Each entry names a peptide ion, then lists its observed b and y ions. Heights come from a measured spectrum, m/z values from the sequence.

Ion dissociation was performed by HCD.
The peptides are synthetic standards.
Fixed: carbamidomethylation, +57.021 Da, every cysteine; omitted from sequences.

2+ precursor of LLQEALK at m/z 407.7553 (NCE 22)
147.113 50 y1
227.175 290 b2
260.197 20 y2
294.671 30 y5 2+
331.234 30 y3
351.213 50 y6 2+
355.234 30 b3
460.277 100 y4
555.314 20 b5
588.335 999 y5
701.419 330 y6

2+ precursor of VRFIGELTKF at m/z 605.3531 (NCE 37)
166.086 100 y1
256.177 60 b2
294.181 200 y2
395.229 30 y3
403.245 30 b3
458.766 20 b8 2+
516.329 60 b4
573.351 80 b5
702.393 999 b6
815.477 310 b7
916.525 200 b8
1044.620 40 b9

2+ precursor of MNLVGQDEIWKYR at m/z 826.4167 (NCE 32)
175.119 100 y1
246.091 899 b2
338.182 130 y2
359.175 599 b3
458.243 40 b4
466.277 90 y3
515.265 20 b5
597.799 90 y9 2+
647.333 120 y10 2+
652.357 140 y4
703.875 50 y11 2+
760.896 20 y12 2+
765.441 90 y5
894.483 150 y6
1009.510 180 y7
1137.569 100 y8
1194.590 999 y9
1293.659 300 y10
1406.743 70 y11

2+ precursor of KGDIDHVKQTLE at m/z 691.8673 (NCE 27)
148.060 50 y1
261.145 70 y2
301.151 70 b3
362.192 40 y3
414.235 40 b4
447.246 10 b8 2+
490.251 50 y4
511.275 100 b9 2+
529.262 140 b5
561.799 250 b10 2+
599.309 20 y10 2+
618.346 999 y5
627.820 80 y11 2+
666.321 80 b6
717.414 40 y6
765.389 210 b7
854.473 90 y7
893.484 100 b8
969.500 40 y8
1021.543 50 b9
1082.584 30 y9
1122.590 40 b10
1254.632 30 y11

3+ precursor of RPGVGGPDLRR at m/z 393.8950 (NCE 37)
175.119 529 y1
222.656 999 y3 2+
234.140 20 b5 2+
254.161 30 b2
311.183 140 b3
357.206 20 y6 2+
385.717 50 y7 2+
410.251 50 b4
444.304 30 y3
463.762 90 y9 2+
467.272 50 b5
512.288 140 y10 2+
524.294 140 b6
621.347 50 b7
736.374 290 b8
770.427 30 y7

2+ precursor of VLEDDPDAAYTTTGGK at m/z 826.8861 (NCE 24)
204.134 20 y2
213.160 470 b2
261.156 70 y3
342.202 170 b3
362.203 70 y4
457.229 130 b4
463.251 80 y5
541.262 110 y11 2+
564.299 200 y6
572.256 480 b5
598.775 40 y12 2+
669.309 20 b6
720.810 240 y14 2+
727.362 270 y7
777.352 210 y15 2+
784.336 30 b7
798.399 220 y8
855.373 60 b8
869.436 120 y9
926.410 90 b9
984.463 70 y10
1081.516 999 y11
1089.474 50 b10
1190.521 20 b11
1196.543 200 y12
1311.570 280 y13
1440.613 250 y14

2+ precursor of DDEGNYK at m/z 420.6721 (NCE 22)
147.113 170 y1
231.061 709 b2
310.176 150 y2
360.104 90 b3
363.159 80 y6 2+
424.219 70 y3
481.241 769 y4
531.168 10 b5
610.283 999 y5
725.310 120 y6

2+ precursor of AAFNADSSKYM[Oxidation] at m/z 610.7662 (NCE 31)
143.081 240 b2
166.053 999 y1
290.150 220 b3
329.117 270 y2
404.193 170 b4
457.212 200 y3
475.230 170 b5
539.729 110 y9 2+
544.244 330 y4
590.257 20 b6
631.276 649 y5
746.303 979 y6
817.340 769 y7
931.383 529 y8
1078.451 110 y9
1149.488 20 y10

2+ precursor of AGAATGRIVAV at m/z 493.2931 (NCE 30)
118.086 310 y1
129.066 300 b2
189.123 539 y2
200.103 659 b3
271.140 140 b4
288.192 30 y3
293.159 80 b7 2+
349.701 90 b8 2+
358.227 20 y7 2+
372.188 50 b5
393.745 30 y8 2+
399.235 90 b9 2+
429.264 10 y9 2+
434.754 30 b10 2+
557.377 30 y5
585.310 110 b7
614.398 529 y6
698.394 300 b8
715.446 999 y7
786.483 559 y8
797.463 569 b9
857.520 140 y9
868.500 280 b10
914.542 90 y10

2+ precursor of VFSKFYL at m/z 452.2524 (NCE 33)
132.102 320 y1
247.144 350 b2
295.165 280 y2
334.176 50 b3
402.718 20 y6 2+
442.234 180 y3
462.271 20 b4
570.329 310 y4
609.340 110 b5
657.361 999 y5
772.403 70 b6
804.429 410 y6

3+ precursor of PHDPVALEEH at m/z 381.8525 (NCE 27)
156.077 999 y1
175.577 33 b3 2+
224.103 121 b4 2+
235.119 263 b2
264.127 132 y4 2+
273.637 44 b5 2+
285.119 329 y2
299.645 22 y5 2+
309.156 33 b6 2+
350.146 692 b3
414.162 406 y3
447.199 582 b4
527.246 483 y4
546.267 395 b5
598.283 801 y5
617.304 220 b6

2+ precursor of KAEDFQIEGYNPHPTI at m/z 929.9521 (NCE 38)
132.102 40 y1
200.139 160 b2
233.150 509 y2
329.182 350 b3
330.202 999 y3
444.209 370 b4
467.261 130 y4
509.746 30 b9 2+
564.314 280 y5
591.277 190 b5
719.336 260 b6
832.420 210 b7
841.420 30 y7
898.442 90 y8
961.463 140 b8
1018.484 150 b9
1027.484 90 y9
1140.568 60 y10
1181.547 80 b10
1295.590 120 b11